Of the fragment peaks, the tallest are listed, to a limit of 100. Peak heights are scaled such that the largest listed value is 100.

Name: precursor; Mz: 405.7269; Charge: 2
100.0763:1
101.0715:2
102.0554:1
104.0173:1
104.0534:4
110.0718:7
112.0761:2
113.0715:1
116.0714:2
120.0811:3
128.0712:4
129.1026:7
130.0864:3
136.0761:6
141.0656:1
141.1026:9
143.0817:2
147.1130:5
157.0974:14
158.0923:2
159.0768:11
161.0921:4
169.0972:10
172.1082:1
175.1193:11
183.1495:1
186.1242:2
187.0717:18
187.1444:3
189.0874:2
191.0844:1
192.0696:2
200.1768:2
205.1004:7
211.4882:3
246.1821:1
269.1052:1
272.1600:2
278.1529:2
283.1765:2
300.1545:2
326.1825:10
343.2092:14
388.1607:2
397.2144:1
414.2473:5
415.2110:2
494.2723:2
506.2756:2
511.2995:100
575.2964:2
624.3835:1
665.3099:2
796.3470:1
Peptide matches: {"DAIPAPAR": "99%"}
Precursor error: -0.4 ppm; Intensity explained: 64%; Organism: Bacillus subtilis; Measured neutral mass: 809.439 Da
Assigned peaks:
internal PA-28: 141.1026
y1-17: 158.0923
a2: 159.0768
internal PA: 169.0972
y1: 175.1193
b2: 187.0717
a3: 272.1600
b3: 300.1545
y3-17: 326.1825
y3: 343.2092
y4: 414.2473
y5-17: 494.2723
y5: 511.2995
y6: 624.3835

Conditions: Taxon: Bacillus subtilis subsp. subtilis str. 168. Experimental condition: strain: 168. Digestion protease: trypsin. The experiment used Q Exactive as its mass spectrometer.